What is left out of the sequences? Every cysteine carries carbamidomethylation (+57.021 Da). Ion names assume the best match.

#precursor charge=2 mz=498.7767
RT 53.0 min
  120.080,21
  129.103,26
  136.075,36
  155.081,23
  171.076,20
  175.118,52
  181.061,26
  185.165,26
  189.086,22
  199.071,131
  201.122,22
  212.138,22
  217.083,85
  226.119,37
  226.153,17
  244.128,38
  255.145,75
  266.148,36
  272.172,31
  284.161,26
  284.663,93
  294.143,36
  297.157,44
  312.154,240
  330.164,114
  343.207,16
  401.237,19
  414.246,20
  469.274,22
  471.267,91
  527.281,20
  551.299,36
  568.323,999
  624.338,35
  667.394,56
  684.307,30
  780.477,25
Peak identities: y6 (568.323), b3-H2O (312.154), b2-H2O (199.071), b3 (330.164), y6^2 (284.663), y5 (471.267), b2 (217.083), y2-NH3 (255.145), y7 (667.394), y1 (175.118), int PGAA (297.157), int PGA (226.119), y6-NH3 (551.299), y2 (272.172), y8 (780.477), int PG (155.081), a2 (189.086), int SL (201.122), y4 (414.246), y3 (343.207)
Match: ESLVPGAAPR
ID confidence: almost certain
Close rivals: n/a
PTMs: none | Calculated monoisotopic mass: 995.5400 Da | Explained intensity: 83% | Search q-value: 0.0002 | Precursor neutral mass: 995.539 Da

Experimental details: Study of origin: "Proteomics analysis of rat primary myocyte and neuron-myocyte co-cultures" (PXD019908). Sample species: Rattus norvegicus. Conditions of this sample: material: neonatal cardiomyocyte and sympathetic neuron co-culture cells; treatment: co-culture with sympathetic stellate neurons. enzyme=trypsin. Recorded on Q Exactive.